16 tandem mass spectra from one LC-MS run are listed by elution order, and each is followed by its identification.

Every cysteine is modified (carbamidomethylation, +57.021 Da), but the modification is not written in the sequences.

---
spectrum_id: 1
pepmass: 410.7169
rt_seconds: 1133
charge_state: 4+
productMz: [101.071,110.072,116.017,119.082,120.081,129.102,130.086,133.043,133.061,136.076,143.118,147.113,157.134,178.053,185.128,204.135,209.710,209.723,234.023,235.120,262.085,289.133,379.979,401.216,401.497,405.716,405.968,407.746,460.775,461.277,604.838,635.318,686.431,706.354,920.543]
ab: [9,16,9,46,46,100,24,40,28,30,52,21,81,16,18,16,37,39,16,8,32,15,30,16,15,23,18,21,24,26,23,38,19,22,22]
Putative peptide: TCGLCKPHQVRVGK (90%)
Molecular formula: C68H118N24O19S2 | Calculated monoisotopic mass: 1638.8447 Da | Error: -3.7 ppm | Share of listed intensity explained: 37% | Backbone bonds with an ion: 6 of 13 | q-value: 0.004
Peak annotations: 101.071 is imm. Q, 110.072 is imm. H, 129.102 is y1-H2O, 130.086 is y1-NH3, 133.043 is imm. C(cam), 147.113 is y1, 204.135 is y2, 262.085 is b2, 460.775 is y8(2+), 461.277 is y8(2+) isotope, 604.838 is y10(2+), 686.431 is y6, 920.543 is y8

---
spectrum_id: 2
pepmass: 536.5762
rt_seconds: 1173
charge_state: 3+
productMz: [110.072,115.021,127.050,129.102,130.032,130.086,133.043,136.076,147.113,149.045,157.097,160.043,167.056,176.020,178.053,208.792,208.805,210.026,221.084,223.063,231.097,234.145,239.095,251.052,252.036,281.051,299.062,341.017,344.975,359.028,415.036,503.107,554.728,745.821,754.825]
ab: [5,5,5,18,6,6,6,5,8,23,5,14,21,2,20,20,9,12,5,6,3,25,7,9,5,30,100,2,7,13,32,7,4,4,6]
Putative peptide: VGTEICRCPEGDSK (90%)
Molecular formula: C63H106N20O25S2 | Calculated monoisotopic mass: 1606.7079 Da | Error: -0.7 ppm | Share of listed intensity explained: 18% | Backbone bonds with an ion: 5 of 13 | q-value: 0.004
Peak annotations: 129.102 is a2, 130.086 is y1-NH3, 133.043 is imm. C(cam), 147.113 is y1, 157.097 is b2, 234.145 is y2, 554.728 is y9(2+), 745.821 is y13-H2O(2+), 754.825 is y13(2+)

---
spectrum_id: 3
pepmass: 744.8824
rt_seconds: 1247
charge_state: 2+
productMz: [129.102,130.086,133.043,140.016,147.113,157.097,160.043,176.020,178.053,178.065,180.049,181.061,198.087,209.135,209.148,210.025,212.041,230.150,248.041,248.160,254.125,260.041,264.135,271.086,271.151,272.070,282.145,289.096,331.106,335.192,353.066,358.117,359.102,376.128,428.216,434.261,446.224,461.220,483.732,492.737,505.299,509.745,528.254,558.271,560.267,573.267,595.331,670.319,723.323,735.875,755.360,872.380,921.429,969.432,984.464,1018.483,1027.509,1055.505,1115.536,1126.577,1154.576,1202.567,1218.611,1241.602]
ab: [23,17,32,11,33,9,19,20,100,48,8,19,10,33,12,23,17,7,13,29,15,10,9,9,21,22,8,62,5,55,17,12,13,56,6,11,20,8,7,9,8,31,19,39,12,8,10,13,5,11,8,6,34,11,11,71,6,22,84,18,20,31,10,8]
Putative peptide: NRPNICTQAVSTK (99%)
Molecular formula: C60H105N21O21S | Calculated monoisotopic mass: 1487.7515 Da | Error: -0.8 ppm | Share of listed intensity explained: 30% | Backbone bonds with an ion: 8 of 12 | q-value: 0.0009
Peak annotations: 129.102 is y1-H2O, 130.086 is y1-NH3, 133.043 is imm. C(cam), 147.113 is y1, 230.150 is y2-H2O, 248.160 is y2, 254.125 is b2-NH3, 271.151 is b2, 335.192 is y3, 434.261 is y4, 483.732 is b8-H2O(2+), 492.737 is b8(2+), 505.299 is y5, 528.254 is b9(2+), 595.331 is b5, 735.875 is precursor-H2O(2+), 755.360 is b6, 984.464 is b8, 1027.509 is a9, 1055.505 is b9, 1126.577 is a10, 1154.576 is b10, 1218.611 is y11, 1241.602 is b11
Looks chimeric with: CQSPPPTYNPSDK, 2+, precursor 745.83. Ions: 289.096 is b2, 376.128 is b3, 446.224 is y4, 560.267 is y5, 921.429 is y8, 1018.483 is y9, 1115.536 is y10, 1202.567 is y11

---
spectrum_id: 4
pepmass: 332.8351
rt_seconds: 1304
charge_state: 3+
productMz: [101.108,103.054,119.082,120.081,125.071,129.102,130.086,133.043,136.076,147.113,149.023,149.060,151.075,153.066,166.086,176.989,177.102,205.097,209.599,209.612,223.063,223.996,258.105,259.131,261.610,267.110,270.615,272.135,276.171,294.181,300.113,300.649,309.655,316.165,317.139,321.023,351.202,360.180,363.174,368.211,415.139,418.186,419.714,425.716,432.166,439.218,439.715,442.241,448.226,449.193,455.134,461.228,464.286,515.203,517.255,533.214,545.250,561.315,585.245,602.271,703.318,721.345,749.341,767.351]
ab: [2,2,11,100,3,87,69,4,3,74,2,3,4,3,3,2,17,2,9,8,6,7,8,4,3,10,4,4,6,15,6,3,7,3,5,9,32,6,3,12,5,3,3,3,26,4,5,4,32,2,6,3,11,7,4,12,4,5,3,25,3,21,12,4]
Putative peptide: TCRDLGFK (99%)
Molecular formula: C42H69N13O13S | Calculated monoisotopic mass: 995.4859 Da | Error: -2.4 ppm | Share of listed intensity explained: 74% | Backbone bonds with an ion: 7 of 7 | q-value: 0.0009
Peak annotations: 101.108 is imm. K, 120.081 is imm. F, 129.102 is y1-H2O, 130.086 is y1-NH3, 133.043 is imm. C(cam), 147.113 is y1, 177.102 is int(GF-CO), 205.097 is int(GF), 209.599 is b3(2+), 258.105 is b4-H2O(2+), 267.110 is b4(2+), 272.135 is int(RD), 276.171 is y2-H2O, 294.181 is y2, 317.139 is int(CR), 351.202 is y3, 368.211 is y6(2+), 418.186 is b3, 432.166 is int(CRD), 439.218 is y7-H2O(2+), 439.715 is y7-NH3(2+), 442.241 is int(RDLG), 448.226 is y7(2+), 464.286 is y4, 515.203 is b4-H2O, 533.214 is b4, 545.250 is int(CRDL), 703.318 is b6

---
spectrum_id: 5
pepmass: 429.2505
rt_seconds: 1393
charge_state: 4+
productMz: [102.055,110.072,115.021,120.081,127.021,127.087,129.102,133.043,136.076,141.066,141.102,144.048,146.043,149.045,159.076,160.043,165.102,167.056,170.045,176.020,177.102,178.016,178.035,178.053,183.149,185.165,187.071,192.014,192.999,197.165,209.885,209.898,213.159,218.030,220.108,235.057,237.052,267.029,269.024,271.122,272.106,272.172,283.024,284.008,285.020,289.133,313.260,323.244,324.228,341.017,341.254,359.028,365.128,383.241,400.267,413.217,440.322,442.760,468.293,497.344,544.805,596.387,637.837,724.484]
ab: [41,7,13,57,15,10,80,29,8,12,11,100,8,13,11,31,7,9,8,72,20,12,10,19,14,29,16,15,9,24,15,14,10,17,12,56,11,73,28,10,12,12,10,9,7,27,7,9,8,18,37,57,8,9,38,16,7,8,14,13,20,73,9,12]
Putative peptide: KVLVGEGFCKPVPRK (99%)
Molecular formula: C78H132N22O19S | Calculated monoisotopic mass: 1712.9760 Da | Error: -1.8 ppm | Share of listed intensity explained: 33% | Backbone bonds with an ion: 8 of 14 | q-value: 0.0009
Peak annotations: 102.055 is imm. E, 120.081 is imm. F, 129.102 is y1-H2O, 133.043 is imm. C(cam), 313.260 is a3, 323.244 is b3-H2O, 324.228 is b3-NH3, 341.254 is b3, 365.128 is int(GFC), 383.241 is y3-NH3, 400.267 is y3, 440.322 is b4, 442.760 is y7(2+), 497.344 is b5, 544.805 is y9(2+), 596.387 is y5, 637.837 is y11(2+), 724.484 is y6

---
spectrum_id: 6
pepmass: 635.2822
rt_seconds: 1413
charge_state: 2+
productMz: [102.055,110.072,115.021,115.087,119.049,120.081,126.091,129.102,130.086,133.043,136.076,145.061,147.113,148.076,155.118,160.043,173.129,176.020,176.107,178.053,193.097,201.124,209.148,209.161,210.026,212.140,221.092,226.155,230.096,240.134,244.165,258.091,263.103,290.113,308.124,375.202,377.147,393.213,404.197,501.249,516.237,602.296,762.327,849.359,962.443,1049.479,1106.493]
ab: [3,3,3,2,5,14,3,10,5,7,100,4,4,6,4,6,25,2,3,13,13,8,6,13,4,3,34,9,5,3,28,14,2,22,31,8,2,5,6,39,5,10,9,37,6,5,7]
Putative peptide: YGSLSCTPCPK (99%)
Molecular formula: C53H84N14O18S2 | Calculated monoisotopic mass: 1268.5529 Da | Error: -2.4 ppm | Share of listed intensity explained: 80% | Backbone bonds with an ion: 10 of 10 | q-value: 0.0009
Peak annotations: 129.102 is y1-H2O, 130.086 is y1-NH3, 133.043 is imm. C(cam), 136.076 is imm. Y, 145.061 is int(GS), 147.113 is y1, 173.129 is int(SL-CO), 193.097 is a2, 201.124 is int(SL), 221.092 is b2, 226.155 is y2-H2O, 230.096 is int(PC-CO), 244.165 is y2, 258.091 is int(PC), 290.113 is b3-H2O, 308.124 is b3, 404.197 is y3, 501.249 is y4, 516.237 is y9-H2O(2+), 602.296 is y5, 762.327 is y6, 849.359 is y7, 962.443 is y8, 1049.479 is y9, 1106.493 is y10

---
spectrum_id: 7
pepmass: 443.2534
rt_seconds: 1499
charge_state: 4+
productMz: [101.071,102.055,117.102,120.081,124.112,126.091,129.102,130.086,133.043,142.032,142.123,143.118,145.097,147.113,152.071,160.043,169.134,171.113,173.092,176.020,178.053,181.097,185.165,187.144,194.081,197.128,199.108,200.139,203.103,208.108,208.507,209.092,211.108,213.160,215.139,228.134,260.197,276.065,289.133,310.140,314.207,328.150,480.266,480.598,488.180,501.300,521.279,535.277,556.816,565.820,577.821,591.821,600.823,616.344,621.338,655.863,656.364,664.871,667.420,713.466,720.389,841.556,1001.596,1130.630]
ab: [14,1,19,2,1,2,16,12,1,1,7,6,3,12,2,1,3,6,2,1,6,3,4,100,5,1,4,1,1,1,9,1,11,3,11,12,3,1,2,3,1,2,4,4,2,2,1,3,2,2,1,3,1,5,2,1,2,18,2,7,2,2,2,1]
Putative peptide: TIVQPTECKPRSLIK (99%)
Molecular formula: C77H136N22O23S | Calculated monoisotopic mass: 1768.9869 Da | Error: -1.4 ppm | Share of listed intensity explained: 71% | Backbone bonds with an ion: 11 of 14 | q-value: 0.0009 | Protein match: VWFA domain-containing protein (BOX15_Mlig022224g1, A0A267GJ37) | Location: 1344-1358
Peak annotations: 101.071 is imm. Q, 102.055 is imm. E, 129.102 is y1-H2O, 130.086 is y1-NH3, 133.043 is imm. C(cam), 147.113 is y1, 171.113 is int(PT-CO), 181.097 is int(PT-H2O), 185.165 is int(IV-CO), 187.144 is y3(2+), 197.128 is b2-H2O, 199.108 is int(PT), 200.139 is int(VQ-CO), 213.160 is int(IV), 215.139 is b2, 228.134 is int(VQ), 260.197 is y2, 289.133 is int(CK), 310.140 is int(PTE-H2O), 314.207 is b3, 328.150 is int(PTE), 488.180 is int(PTEC), 501.300 is y8(2+), 556.816 is y9-H2O(2+), 565.820 is y9(2+), 616.344 is y10(2+), 655.863 is y11-H2O(2+), 656.364 is y11-NH3(2+), 664.871 is y11(2+), 713.466 is y6, 720.389 is y12-NH3(2+), 841.556 is y7, 1001.596 is y8, 1130.630 is y9

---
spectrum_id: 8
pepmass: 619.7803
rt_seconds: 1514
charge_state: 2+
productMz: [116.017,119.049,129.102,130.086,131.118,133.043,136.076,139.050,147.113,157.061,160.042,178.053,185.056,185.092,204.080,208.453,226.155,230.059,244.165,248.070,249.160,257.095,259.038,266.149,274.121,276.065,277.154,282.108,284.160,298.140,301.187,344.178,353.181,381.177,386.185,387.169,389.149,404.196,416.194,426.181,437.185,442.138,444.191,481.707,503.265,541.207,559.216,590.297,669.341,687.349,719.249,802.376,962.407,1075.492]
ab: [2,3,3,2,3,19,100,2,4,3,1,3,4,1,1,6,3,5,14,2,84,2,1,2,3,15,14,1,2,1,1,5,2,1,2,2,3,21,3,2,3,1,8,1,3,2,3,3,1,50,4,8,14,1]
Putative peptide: YLCDPSVCPK (99%)
Molecular formula: C53H83N13O17S2 | Calculated monoisotopic mass: 1237.5471 Da | Error: -0.9 ppm | Share of listed intensity explained: 87% | Backbone bonds with an ion: 9 of 9 | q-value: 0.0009
Peak annotations: 129.102 is y1-H2O, 130.086 is y1-NH3, 133.043 is imm. C(cam), 136.076 is imm. Y, 147.113 is y1, 185.092 is int(PS), 226.155 is y2-H2O, 244.165 is y2, 248.070 is int(CD-CO), 249.160 is a2, 266.149 is int(PSV-H2O), 274.121 is int(LC), 276.065 is int(CD), 277.154 is b2, 284.160 is int(PSV), 344.178 is y6(2+), 386.185 is y3-H2O, 387.169 is y3-NH3, 389.149 is int(LCD), 404.196 is y3, 437.185 is b3, 444.191 is int(PSVC), 481.707 is y8(2+), 503.265 is y4, 590.297 is y5, 669.341 is y6-H2O, 687.349 is y6, 802.376 is y7, 962.407 is y8, 1075.492 is y9

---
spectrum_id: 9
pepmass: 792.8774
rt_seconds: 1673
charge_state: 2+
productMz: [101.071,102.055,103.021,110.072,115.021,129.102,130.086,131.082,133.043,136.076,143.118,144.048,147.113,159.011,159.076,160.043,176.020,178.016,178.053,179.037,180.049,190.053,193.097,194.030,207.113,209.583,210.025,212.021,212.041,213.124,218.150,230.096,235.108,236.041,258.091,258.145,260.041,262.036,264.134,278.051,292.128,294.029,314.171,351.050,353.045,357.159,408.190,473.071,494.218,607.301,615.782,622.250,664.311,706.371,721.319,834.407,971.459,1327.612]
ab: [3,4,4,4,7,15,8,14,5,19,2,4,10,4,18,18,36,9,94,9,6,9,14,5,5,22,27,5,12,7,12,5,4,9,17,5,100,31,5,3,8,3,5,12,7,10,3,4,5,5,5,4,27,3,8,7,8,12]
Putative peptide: SAVPCVHIVCDEAK (99%)
Molecular formula: C66H109N19O22S2 | Calculated monoisotopic mass: 1583.7436 Da | Error: -2.1 ppm | Share of listed intensity explained: 23% | Backbone bonds with an ion: 9 of 13 | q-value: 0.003 | Protein match: VWFA domain-containing protein (BOX15_Mlig000187g2, A0A267H7R9) | Location: 1464-1477
Peak annotations: 102.055 is imm. E, 110.072 is imm. H, 129.102 is y1-H2O, 130.086 is y1-NH3, 131.082 is a2, 133.043 is imm. C(cam), 147.113 is y1, 159.076 is b2, 218.150 is y2, 258.145 is b3, 615.782 is y10(2+), 622.250 is y5, 664.311 is y11(2+), 721.319 is y6, 834.407 is y7, 971.459 is y8, 1327.612 is y11

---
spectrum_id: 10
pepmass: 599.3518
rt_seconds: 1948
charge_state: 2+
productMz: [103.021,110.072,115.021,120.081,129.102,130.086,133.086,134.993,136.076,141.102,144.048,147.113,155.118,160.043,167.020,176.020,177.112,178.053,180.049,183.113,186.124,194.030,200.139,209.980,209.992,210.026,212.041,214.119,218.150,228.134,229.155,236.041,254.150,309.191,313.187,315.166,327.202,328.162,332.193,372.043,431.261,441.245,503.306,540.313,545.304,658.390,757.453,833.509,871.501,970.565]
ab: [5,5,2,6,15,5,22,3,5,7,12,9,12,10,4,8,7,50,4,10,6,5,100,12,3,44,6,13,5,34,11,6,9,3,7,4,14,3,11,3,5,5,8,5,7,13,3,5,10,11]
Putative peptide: NIVNVINVNAK (99%)
Molecular formula: C52H92N16O16 | Calculated monoisotopic mass: 1196.6877 Da | Error: +1.1 ppm | Share of listed intensity explained: 51% | Backbone bonds with an ion: 9 of 10 | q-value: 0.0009
Peak annotations: 129.102 is y1-H2O, 130.086 is y1-NH3, 147.113 is y1, 186.124 is int(VN-CO), 200.139 is a2, 214.119 is int(VN), 218.150 is y2, 228.134 is b2, 309.191 is b3-H2O, 313.187 is int(VNV), 315.166 is y3-NH3, 327.202 is b3, 328.162 is int(NVN), 332.193 is y3, 431.261 is y4, 441.245 is b4, 540.313 is b5, 545.304 is y5, 658.390 is y6, 757.453 is y7, 871.501 is y8, 970.565 is y9

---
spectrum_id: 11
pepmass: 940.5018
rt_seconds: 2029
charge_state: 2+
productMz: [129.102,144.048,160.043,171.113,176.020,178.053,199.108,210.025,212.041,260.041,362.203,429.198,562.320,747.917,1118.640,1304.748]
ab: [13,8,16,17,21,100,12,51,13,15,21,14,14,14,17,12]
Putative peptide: TPTEFSVTVKLDTVSQK (90%)
Molecular formula: C83H138N20O29 | Calculated monoisotopic mass: 1878.9939 Da | Error: -2.6 ppm | Share of listed intensity explained: 34% | Backbone bonds with an ion: 6 of 16 | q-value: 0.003
Peak annotations: 129.102 is y1-H2O, 171.113 is a2, 199.108 is b2, 362.203 is y3, 429.198 is b4, 562.320 is y5, 1118.640 is y10, 1304.748 is y12

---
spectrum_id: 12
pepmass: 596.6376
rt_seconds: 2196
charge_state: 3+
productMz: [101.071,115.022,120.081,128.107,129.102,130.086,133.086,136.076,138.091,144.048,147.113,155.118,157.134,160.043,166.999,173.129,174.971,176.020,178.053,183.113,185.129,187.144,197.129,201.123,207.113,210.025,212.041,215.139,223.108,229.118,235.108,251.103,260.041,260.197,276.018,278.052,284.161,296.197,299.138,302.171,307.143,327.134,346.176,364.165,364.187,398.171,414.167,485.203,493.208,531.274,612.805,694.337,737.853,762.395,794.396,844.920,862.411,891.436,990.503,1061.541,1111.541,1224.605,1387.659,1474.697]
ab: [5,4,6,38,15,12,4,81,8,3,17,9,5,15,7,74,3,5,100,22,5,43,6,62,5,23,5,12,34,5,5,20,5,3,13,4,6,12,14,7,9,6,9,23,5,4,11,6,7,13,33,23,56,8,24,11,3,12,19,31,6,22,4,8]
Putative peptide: VTISYYAVERLEGCK (99%)
Molecular formula: C79H126N20O25S | Calculated monoisotopic mass: 1786.8924 Da | Error: -0.8 ppm | Share of listed intensity explained: 74% | Backbone bonds with an ion: 13 of 14 | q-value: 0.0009
Peak annotations: 129.102 is y1-H2O, 130.086 is y1-NH3, 136.076 is imm. Y, 147.113 is y1, 173.129 is a2, 183.113 is b2-H2O, 187.144 is int(TI-CO), 197.129 is int(TI-H2O), 201.123 is b2, 207.113 is int(YA-CO), 215.139 is int(TI), 223.108 is int(SY-CO), 229.118 is int(VE), 235.108 is int(YA), 251.103 is int(SY), 284.161 is int(TIS-H2O), 296.197 is b3-H2O, 299.138 is int(YY-CO), 302.171 is int(TIS), 307.143 is y2, 327.134 is int(YY), 346.176 is int(ISY-H2O), 364.165 is y3, 364.187 is int(ISY), 398.171 is int(YYA), 414.167 is int(SYY), 485.203 is int(SYYA), 493.208 is y4, 531.274 is y9(2+), 612.805 is y10(2+), 694.337 is y11(2+), 737.853 is y12(2+), 762.395 is y6, 794.396 is y13(2+), 844.920 is y14(2+), 891.436 is y7, 990.503 is y8, 1061.541 is y9, 1224.605 is y10, 1387.659 is y11, 1474.697 is y12

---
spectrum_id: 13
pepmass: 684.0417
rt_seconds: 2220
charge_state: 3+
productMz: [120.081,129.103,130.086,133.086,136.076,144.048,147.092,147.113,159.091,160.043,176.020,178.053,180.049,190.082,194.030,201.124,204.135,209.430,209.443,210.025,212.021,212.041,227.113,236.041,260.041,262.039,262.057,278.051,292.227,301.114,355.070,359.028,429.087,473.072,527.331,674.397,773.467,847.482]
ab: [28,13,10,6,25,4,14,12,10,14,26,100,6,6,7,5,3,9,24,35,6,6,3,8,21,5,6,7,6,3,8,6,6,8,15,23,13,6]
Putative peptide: RGSLIFVVDDTGSMGRVIK (90%)
Molecular formula: C89H152N26O27S | Calculated monoisotopic mass: 2049.1041 Da | Error: -0.4 ppm | Share of listed intensity explained: 23% | Backbone bonds with an ion: 5 of 18 | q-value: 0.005
Peak annotations: 120.081 is imm. F, 129.103 is y1-H2O, 130.086 is y1-NH3, 147.113 is y1, 527.331 is b5, 674.397 is b6, 773.467 is b7, 847.482 is y8

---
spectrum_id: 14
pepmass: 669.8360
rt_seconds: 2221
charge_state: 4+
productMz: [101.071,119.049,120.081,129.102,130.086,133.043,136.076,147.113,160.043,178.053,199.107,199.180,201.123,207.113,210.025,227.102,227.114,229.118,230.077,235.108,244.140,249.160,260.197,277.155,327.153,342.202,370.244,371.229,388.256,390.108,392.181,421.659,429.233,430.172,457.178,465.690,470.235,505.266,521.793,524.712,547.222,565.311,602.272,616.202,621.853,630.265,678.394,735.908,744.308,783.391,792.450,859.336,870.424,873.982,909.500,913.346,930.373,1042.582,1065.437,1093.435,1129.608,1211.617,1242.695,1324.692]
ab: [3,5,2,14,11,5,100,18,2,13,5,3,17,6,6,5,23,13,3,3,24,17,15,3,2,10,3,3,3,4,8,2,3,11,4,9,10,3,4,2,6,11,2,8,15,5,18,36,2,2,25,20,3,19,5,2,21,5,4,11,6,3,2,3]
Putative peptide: SRPECNDAYIDLLSPRQCLQIK (99%)
Molecular formula: C113H186N34O37S2 | Calculated monoisotopic mass: 2675.3160 Da | Error: -0.4 ppm | Share of listed intensity explained: 93% | Backbone bonds with an ion: 15 of 21 | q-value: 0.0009
Peak annotations: 101.071 is imm. Q, 129.102 is y1-H2O, 130.086 is y1-NH3, 133.043 is imm. C(cam), 136.076 is imm. Y, 147.113 is y1, 199.107 is int(PE-CO), 201.123 is int(LS), 207.113 is int(AY-CO), 227.102 is int(PE), 227.114 is b2-NH3, 229.118 is int(ID), 230.077 is int(ND), 235.108 is int(AY), 244.140 is b2, 249.160 is int(YI-CO), 260.197 is y2, 277.155 is int(YI), 342.202 is int(IDL), 370.244 is y3-H2O, 371.229 is y3-NH3, 388.256 is y3, 390.108 is int(CND), 392.181 is int(YID), 421.659 is b7-NH3(2+), 429.233 is int(DLLS), 430.172 is b7(2+), 457.178 is b8-NH3(2+), 465.690 is b8(2+), 470.235 is b4, 505.266 is int(YIDL), 521.793 is y8(2+), 547.222 is b9(2+), 565.311 is y9(2+), 602.272 is a5, 616.202 is int(PECND), 621.853 is y10(2+), 630.265 is b5, 678.394 is y11(2+), 735.908 is y12(2+), 744.308 is b6, 783.391 is int(PRQCLQ), 792.450 is y13(2+), 859.336 is b7, 873.982 is y14(2+), 909.500 is y15(2+), 913.346 is b8-NH3, 930.373 is b8, 1042.582 is y8, 1065.437 is a9, 1093.435 is b9, 1129.608 is y9, 1242.695 is y10

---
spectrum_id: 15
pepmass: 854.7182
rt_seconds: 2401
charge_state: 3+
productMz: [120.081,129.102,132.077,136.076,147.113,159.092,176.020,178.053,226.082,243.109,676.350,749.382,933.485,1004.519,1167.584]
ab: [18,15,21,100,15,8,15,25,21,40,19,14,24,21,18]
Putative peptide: NQMCGGGWYNNLYASGITVEEAK (90%)
Molecular formula: C110H164N30O37S2 | Calculated monoisotopic mass: 2561.1315 Da | Error: +0.5 ppm | Share of listed intensity explained: 75% | Backbone bonds with an ion: 6 of 22 | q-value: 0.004
Peak annotations: 129.102 is y1-H2O, 136.076 is imm. Y, 147.113 is y1, 159.092 is imm. W, 226.082 is b2-NH3, 243.109 is b2, 676.350 is y6, 933.485 is y9, 1004.519 is y10, 1167.584 is y11

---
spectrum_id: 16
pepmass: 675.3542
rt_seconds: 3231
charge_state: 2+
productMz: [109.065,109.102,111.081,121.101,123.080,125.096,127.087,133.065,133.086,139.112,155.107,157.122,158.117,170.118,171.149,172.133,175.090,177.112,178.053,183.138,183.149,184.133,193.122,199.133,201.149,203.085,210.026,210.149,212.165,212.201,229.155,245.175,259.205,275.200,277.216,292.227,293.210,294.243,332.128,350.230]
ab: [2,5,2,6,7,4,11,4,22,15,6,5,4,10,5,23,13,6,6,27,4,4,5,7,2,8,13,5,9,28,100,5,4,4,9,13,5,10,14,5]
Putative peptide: AMEVFDLLTTPI (90%)
Molecular formula: C62H100N12O19S | Calculated monoisotopic mass: 1348.6948 Da | Error: -0.7 ppm | Share of listed intensity explained: 31% | Backbone bonds with an ion: 3 of 11 | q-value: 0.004 | Protein match: WSC domain-containing protein (BOX15_Mlig011934g3, A0A267GHR3) | Location: 210-221
Peak annotations: 175.090 is a2, 203.085 is b2, 229.155 is y2, 332.128 is b3

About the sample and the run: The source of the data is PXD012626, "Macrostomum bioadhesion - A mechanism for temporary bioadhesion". The biological material was derived from Macrostomum lignano. The sample: strain: DV1; material: adhesive footprints. The digest was prepared with trypsin. Acquisition: HCD on Q Exactive.